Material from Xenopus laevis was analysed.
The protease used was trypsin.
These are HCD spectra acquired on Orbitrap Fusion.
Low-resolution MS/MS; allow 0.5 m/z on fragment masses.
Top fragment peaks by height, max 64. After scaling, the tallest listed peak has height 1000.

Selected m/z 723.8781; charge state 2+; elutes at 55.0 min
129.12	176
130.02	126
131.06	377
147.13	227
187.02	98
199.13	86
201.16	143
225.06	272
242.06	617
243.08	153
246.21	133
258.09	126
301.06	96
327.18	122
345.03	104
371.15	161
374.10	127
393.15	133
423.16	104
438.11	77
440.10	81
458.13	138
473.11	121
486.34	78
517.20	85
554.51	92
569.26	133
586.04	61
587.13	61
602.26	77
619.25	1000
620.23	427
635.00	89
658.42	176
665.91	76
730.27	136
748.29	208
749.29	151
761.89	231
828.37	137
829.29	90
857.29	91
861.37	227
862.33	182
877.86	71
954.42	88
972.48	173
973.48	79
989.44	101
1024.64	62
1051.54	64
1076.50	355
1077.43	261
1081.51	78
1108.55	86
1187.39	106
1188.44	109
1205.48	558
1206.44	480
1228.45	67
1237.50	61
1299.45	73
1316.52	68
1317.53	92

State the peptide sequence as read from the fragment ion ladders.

The 2+ precursor ion, m/z 723.8781, has neutral mass 1445.742 Da.

The y series goes from the C-terminus, and its starting value is water plus a proton (19.018):
y1 147.13: +128.11 = K/Q
y2 246.21: +99.08 = V
y3 393.15: +146.94 = F
y5 619.25: +226.10 = tentatively E + P, or L/I + L/I, order unknown
y6 748.29: +129.04 = E
y7 861.37: +113.08 = L/I
y8 989.44: +128.07 = K/Q
y9 1076.50: +87.06 = S
y10 1205.48: +128.98 = E
Interval from the last y ion to the full peptide (MH+): 241.27 = tentatively K/Q + L/I, order unknown

b ladder from the N-terminus, baseline proton = 1.007:
b2 242.06: +241.05 = tentatively K/Q + L/I, order unknown
b3 371.15: +129.09 = E
b4 458.13: +86.98 = S
b(n) 828.37: +370.24 = unidentified residues

So far the sequence reads <gap 241.05>ES(K/Q)LE<gap 226.10>FV(K/Q), with masses in place of the unread parts. Any L could be I.

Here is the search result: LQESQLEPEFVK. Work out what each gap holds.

241.05 = LQ (calculated 241.143)
226.10 = PE (calculated 226.095)
Whole peptide: calculated 1445.740 Da, measured 1445.742.

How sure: very strong
Labelled peaks:
| m/z | ion |
|---|---|
| 619.25 | y5 |
| 242.06 | b2 |
| 1205.48 | y10 |
| 1206.44 | y10 isotope |
| 620.23 | y5 isotope |
| 1076.50 | y9 |
| 225.06 | b2-NH3 |
| 1077.43 | y9 isotope |
| 147.13 | y1 |
| 861.37 | y7 |
| 748.29 | y6 |
| 129.12 | y1-H2O |
| 658.42 | y11-H2O++ |
| 371.15 | b3 |
| 458.13 | b4 |
| 828.37 | b7 |
| 730.27 | y6-H2O |
| 246.21 | y2 |
| 569.26 | b5-NH3 |
| 393.15 | y3 |
| 989.44 | y8 |
| 829.29 | b7 isotope |
| 440.10 | b4-H2O |
| 486.34 | y8-H2O++ |
| 602.26 | y5-NH3 |
| 1316.52 | y11-NH3 |